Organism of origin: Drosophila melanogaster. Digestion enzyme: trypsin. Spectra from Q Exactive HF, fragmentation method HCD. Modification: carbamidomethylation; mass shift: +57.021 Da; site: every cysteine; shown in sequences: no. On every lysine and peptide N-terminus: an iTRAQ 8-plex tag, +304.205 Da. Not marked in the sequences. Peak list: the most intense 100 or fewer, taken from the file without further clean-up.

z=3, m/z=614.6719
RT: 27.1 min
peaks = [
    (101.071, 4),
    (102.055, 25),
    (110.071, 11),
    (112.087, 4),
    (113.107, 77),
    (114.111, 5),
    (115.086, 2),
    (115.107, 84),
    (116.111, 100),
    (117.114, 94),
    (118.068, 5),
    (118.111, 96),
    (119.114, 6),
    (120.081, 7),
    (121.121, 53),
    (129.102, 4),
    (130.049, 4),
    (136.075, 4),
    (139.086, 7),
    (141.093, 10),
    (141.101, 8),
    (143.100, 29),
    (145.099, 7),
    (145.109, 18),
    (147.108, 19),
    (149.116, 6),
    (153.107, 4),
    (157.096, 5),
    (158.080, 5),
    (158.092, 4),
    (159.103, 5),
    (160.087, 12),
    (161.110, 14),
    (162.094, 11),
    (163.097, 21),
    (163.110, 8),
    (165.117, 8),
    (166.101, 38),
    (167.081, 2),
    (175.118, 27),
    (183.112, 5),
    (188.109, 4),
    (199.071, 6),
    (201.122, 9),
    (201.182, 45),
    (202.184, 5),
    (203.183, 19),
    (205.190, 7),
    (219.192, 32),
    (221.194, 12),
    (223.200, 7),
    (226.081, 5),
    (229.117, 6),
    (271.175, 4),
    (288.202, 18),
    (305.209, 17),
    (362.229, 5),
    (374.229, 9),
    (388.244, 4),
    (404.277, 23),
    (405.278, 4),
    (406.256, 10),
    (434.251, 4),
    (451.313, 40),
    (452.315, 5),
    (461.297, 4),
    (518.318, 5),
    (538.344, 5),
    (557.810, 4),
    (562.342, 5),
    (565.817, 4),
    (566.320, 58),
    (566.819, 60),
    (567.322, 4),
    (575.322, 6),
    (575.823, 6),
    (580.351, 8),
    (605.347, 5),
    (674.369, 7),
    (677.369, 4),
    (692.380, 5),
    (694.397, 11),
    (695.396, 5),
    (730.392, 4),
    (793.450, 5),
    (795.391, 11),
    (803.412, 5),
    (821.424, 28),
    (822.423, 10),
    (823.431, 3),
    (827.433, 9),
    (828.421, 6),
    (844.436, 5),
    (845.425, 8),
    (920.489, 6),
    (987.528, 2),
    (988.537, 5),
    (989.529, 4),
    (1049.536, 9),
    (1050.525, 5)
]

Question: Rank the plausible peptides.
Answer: VGGSSEVEVNEK (99%)

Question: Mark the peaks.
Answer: 102.06 immonium E, 113.11 tag reporter, 114.11 tag reporter, 115.11 tag reporter, 116.11 tag reporter, 117.11 tag reporter, 118.11 tag reporter, 119.11 tag reporter, 121.12 tag reporter, 305.21 tag ion, 404.28 b1, 405.28 b1 13C, 451.31 y1, 452.32 y1 13C, 461.30 b2, 518.32 b3, 562.34 y2-H2O, 580.35 y2, 605.35 b4, 674.37 b5-H2O, 677.37 y3-NH3, 692.38 b5, 694.40 y3, 695.40 y3 13C, 803.41 b6-H2O, 821.42 b6, 822.42 b6 13C, 823.43 b6 13C2, 920.49 b7, 1049.54 b8

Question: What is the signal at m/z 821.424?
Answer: The peak at m/z 821.424 is b6: the first 6 residues (VGGSSE), charge 1+.

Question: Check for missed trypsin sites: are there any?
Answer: None were missed.